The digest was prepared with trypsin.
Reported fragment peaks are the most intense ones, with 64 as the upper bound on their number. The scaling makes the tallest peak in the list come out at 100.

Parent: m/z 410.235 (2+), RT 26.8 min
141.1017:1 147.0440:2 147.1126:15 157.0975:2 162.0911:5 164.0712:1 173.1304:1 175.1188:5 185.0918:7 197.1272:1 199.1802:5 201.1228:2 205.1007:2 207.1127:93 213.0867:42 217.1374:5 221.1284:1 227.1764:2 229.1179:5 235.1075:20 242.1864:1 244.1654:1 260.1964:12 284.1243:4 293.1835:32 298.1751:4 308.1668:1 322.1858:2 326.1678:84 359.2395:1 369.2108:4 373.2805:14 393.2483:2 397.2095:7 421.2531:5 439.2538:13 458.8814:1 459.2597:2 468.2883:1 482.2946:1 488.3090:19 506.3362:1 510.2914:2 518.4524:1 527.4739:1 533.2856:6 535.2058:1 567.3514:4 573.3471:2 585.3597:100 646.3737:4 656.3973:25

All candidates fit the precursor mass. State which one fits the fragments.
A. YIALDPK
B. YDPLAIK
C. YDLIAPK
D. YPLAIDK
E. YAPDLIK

Which one? E, YAPDLIK. Matched b and y ions by option: 3 for A, 3 for B, 3 for C, 2 for D and 8 for E.

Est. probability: 0.99
Annotated peaks: y1 at 147.1126, int. PD-CO at 185.0918, int. LI-CO at 199.1802, int. DL-CO at 201.1228, a2 at 207.1127, int. PD at 213.0867, int. LI at 227.1764, int. DL at 229.1179, b2 at 235.1075, y2-H2O at 242.1864, y2 at 260.1964, int. APD at 284.1243, y5²⁺ at 293.1835, int. PDL at 326.1678, y3 at 373.2805, int. APDL at 397.2095, int. PDLI at 439.2538, y4 at 488.3090, y5-H2O at 567.3514, y5 at 585.3597, y6 at 656.3973